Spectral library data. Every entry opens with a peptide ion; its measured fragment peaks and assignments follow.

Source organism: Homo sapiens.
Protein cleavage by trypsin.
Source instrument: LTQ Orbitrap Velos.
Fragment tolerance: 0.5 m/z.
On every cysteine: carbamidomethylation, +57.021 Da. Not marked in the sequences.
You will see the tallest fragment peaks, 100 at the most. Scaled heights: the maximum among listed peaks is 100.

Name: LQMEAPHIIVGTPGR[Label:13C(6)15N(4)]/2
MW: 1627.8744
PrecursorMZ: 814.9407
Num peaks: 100
235.17 1
242.12 4
243.15 2
261.12 2
313.23 2
314.20 2
321.16 2 y3-H2O+
332.07 10
335.19 3
339.19 12 y3+
340.20 3
371.15 3
372.10 3
373.17 3 b3+
389.22 2
417.12 4
424.27 2
440.26 4 y4+
442.20 4
443.14 6
479.23 5 y5-H2O+
480.36 6
493.25 6
497.24 24 y5+
498.27 9 y5+ isotope
502.22 5 b4+
528.53 7
529.35 7
573.26 9 b5+
582.30 8
583.29 9
592.32 7
596.31 27 y6+
597.36 12 y6+ isotope
620.01 5
629.44 9
689.36 11
690.38 16
691.36 11
694.24 27 y13++ or b13++
694.99 35
705.43 12
709.40 34 y7+
710.40 19 y7+ isotope
750.13 13
788.38 13
789.44 10
793.63 21
797.54 34
798.46 10
805.74 56 precursor-H2O++
806.47 34
892.39 6 a8+
902.48 7 b8-H2O+
903.46 8 b8-NH3+
920.43 25 b8+
921.41 16 b8+ isotope
925.40 6
938.44 7
939.46 11
959.56 7 y9+
960.52 5 y9+ isotope
1033.51 24 b9+
1034.52 12 b9+ isotope
1038.53 10 y10-H2O+
1039.54 7
1055.65 6
1056.57 91 y10+
1057.57 100
1058.57 32
1110.49 6
1127.58 20 y11+
1128.63 24
1129.62 7
1132.54 26 b10+
1133.57 17 b10+ isotope
1134.59 5
1137.61 7
1189.56 4 b11+
1190.53 2 b11+ isotope
1191.50 1
1194.69 1
1195.70 2
1196.78 2
1256.63 11 y12+
1257.63 15
1258.55 9
1272.73 4 b12-H2O+
1273.58 4
1290.62 11 b12+
1291.60 9 b12+ isotope
1295.63 4
1369.66 2
1370.72 3
1371.71 3
1387.68 14 y13+ or b13+
1388.68 17
1389.67 7
1453.68 1
1454.66 1
How sure: 99%

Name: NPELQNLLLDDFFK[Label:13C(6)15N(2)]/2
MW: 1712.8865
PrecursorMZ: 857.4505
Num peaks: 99
288.14 2
302.16 3 y2+
306.07 5
323.16 8 b3-H2O+
324.06 7
328.10 2
341.10 10 b3+
342.11 4
353.11 2
399.22 2
409.17 3
436.15 3 b4-H2O+
437.18 9 b4-NH3+
449.23 9 y3+
454.20 12 b4+
455.22 3 b4+ isotope
459.27 3
468.21 4
469.29 3
512.33 3
560.30 5
564.25 21 y4+ or b5-H2O+
565.25 15
566.27 4
580.29 8
582.25 14 b5+
583.30 6 b5+ isotope
623.19 4
643.31 7
661.29 6 y5-H2O+
675.30 8
678.30 7 b6-H2O+
679.29 64 y5+
680.26 17 y5+ isotope
687.56 7
696.31 11 b6+
742.49 10
744.41 9
792.35 86 y6+
793.38 30 y6+ isotope
800.58 100 y13++
809.40 28 b7+
839.44 60
840.43 63
848.12 38 precursor-H2O++
849.04 18
901.42 13
904.48 12 b8-H2O+
905.42 84 y7+
906.40 36 y7+ isotope
922.47 20 b8+
923.42 13 b8+ isotope
936.60 8
990.52 10
1000.56 9 y8-H2O+
1011.01 12
1013.63 13
1018.49 38 y8+
1019.51 20 y8+ isotope
1035.48 21 b9+
1036.47 13 b9+ isotope
1072.61 5
1114.53 6 y9-H2O+
1128.50 8
1131.54 7
1132.49 48 y9+
1133.51 27
1134.51 6
1150.50 11 b10+
1151.50 9 b10+ isotope
1242.57 5 y10-H2O+
1243.52 15 y10-NH3+
1244.50 9 y10-NH3+ isotope
1256.54 8
1260.54 48 y10+
1261.55 27 y10+ isotope
1265.50 6 b11+
1266.65 7
1313.61 2
1369.65 5
1370.65 3
1372.63 7
1373.59 42 y11+
1374.59 29 y11+ isotope
1375.67 6
1412.57 4 b12+
1413.60 3 b12+ isotope
1463.81 1
1484.64 1 y12-H2O+
1485.56 2
1486.58 1
1502.69 5 y12+
1503.65 4 y12+ isotope
1542.64 2 b13-NH3+
1543.65 2 b13-NH3+ isotope
1559.68 4 b13+
1560.67 6
1561.53 2
1564.66 1
How sure: 99%

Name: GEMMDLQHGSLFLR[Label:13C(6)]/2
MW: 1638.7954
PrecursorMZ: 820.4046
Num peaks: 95
273.12 2
282.10 1
294.21 4 y2+
300.17 2
318.13 5 b3+
325.25 1
344.10 2
373.10 3
375.22 3
378.08 5
389.20 2
415.11 3
418.34 5 y7++
433.13 3
437.31 3
441.27 12 y3+
453.18 4
470.18 3
473.50 4
488.14 5
528.27 3
529.25 4
538.91 12 y9++
546.15 9 b5-H2O+
554.34 10 y4+
560.25 17
564.18 7 b5+
584.24 5
596.45 15 y10++
641.39 16 y5+
659.27 10 b6-H2O+
661.94 28 y11++
670.39 7
677.22 13 b6+
698.39 81 y6+
699.39 20 y6+ isotope
718.61 7
727.49 69 y12++
785.39 11
801.41 21
802.53 73
803.37 32
805.09 15
810.67 14
811.53 47 precursor-H2O++
835.43 100 y7+
836.44 28 y7+ isotope
898.38 8
914.24 11
924.41 6 b8-H2O+
942.34 32 b8+
943.37 14 b8+ isotope
946.45 9 y8-NH3+
963.48 53 y8+
964.47 22 y8+ isotope
999.39 11 b9+
1000.37 5 b9+ isotope
1007.46 9
1063.32 5
1076.55 31 y9+
1077.55 14 y9+ isotope
1081.40 5
1083.50 3
1086.39 7 b10+
1087.44 4 b10+ isotope
1094.48 13
1138.49 2
1181.45 4 b11-H2O+
1182.41 4
1183.43 3
1191.55 22 y10+
1192.55 11 y10+ isotope
1199.41 9 b11+
1200.43 5 b11+ isotope
1203.40 3
1242.51 2
1266.49 3
1280.56 4
1296.58 3
1297.55 2
1322.58 7 y11+
1323.55 5 y11+ isotope
1329.51 1 b12-NH3+
1340.57 1
1346.43 7 b12+
1347.45 5 b12+ isotope
1395.49 1
1441.52 1
1442.47 1
1453.61 2
1454.54 1
1455.55 1
1459.52 12 b13+
1460.54 9 b13+ isotope
1466.55 1
How sure: 99%

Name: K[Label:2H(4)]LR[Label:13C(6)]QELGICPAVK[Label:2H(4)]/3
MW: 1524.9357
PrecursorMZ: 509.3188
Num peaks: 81
151.13 1
173.04 2
175.13 2
185.14 3
187.04 2
197.11 1
199.11 4
200.11 1
201.05 3
213.06 2
215.08 2
221.03 1
227.07 6
228.09 1
229.10 1
230.09 5
231.09 2
232.11 1
240.05 1
242.16 2
243.14 1
246.17 1
247.15 1
248.19 1
249.08 2
268.17 3
296.21 4
310.30 4
311.17 5
324.51 7
339.17 5
367.24 8
375.52 13
376.27 14
381.28 14
389.80 18 b6++
409.47 13 b7-H2O++
418.32 14 y4+ or b7++
431.54 17 y8++
436.27 13
474.36 32 b8++
491.11 25
492.10 26
497.32 27
498.12 20
499.56 19
500.51 100
549.30 10
554.62 9
578.30 40 y5+
590.48 11
603.35 11 b10++
630.49 12
638.67 12
640.64 11
641.45 11
643.40 11
678.41 14
688.52 23 b12++ or y12-H2O++
691.34 10 y6+
697.55 40 y12++
698.44 11
704.34 11
748.37 24 y7+
749.35 18
750.34 7
760.37 4
761.40 4
789.39 7
792.35 22
817.37 8
818.40 7
844.42 4 y8-NH3+
860.46 2
861.46 28 y8+
862.45 30
863.44 9
904.46 3
905.34 2
931.44 2
948.54 1
How sure: 99%

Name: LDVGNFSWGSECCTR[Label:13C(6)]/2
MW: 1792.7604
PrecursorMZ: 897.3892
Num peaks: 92
282.14 1 y2+
313.26 1
383.14 2
387.16 2
409.25 2
418.20 2
437.22 7
442.21 5 y3+
454.21 2
462.18 4
482.21 7 b5-NH3+
484.21 3
499.24 4 b5+
512.30 2
530.23 3
531.21 3
539.27 4
581.23 4
601.26 7
602.25 18 y4+
614.35 6
629.28 13 b6-NH3+
630.30 6 b6-NH3+ isotope
643.27 5
646.32 11 b6+
654.37 5
698.31 8
715.35 7 b7-H2O+
716.33 10 b7-NH3+
731.29 17 y5+
733.52 14
772.48 20
774.54 9 y13-H2O++
782.40 100
783.45 66
784.50 11
790.68 9
818.29 20 y6+
862.48 20
869.44 27
870.47 20
875.31 90 y7+
876.32 25 y7+ isotope
879.51 62
880.38 64
888.04 27
938.38 3
939.39 3
958.43 3 b9-H2O+
959.38 3 b9-NH3+
976.40 4 b9+
985.41 3
1007.45 3
1043.37 4 y8-H2O+
1045.43 4 b10-H2O+
1046.39 3
1060.48 3
1061.33 46 y8+
1062.32 18 y8+ isotope
1063.34 5
1130.35 4 y9-H2O+
1145.44 4
1147.60 4
1148.37 58 y9+
1149.36 24 y9+ isotope
1150.43 3
1174.25 4
1192.42 5 b11+
1221.60 2
1222.56 2
1223.51 2
1224.56 2
1245.55 2
1277.42 2
1278.47 2 y10-NH3+
1295.40 19 y10+
1296.41 9 y10+ isotope
1299.55 2
1300.58 5
1301.56 2
1352.42 2 b12+
1353.50 2 b12+ isotope
1391.49 1 y11-H2O+
1409.33 5
1410.39 3
1466.44 7
1467.44 4
1542.64 1
1543.55 3
1544.60 1
1613.50 1
1614.48 2
How sure: 99%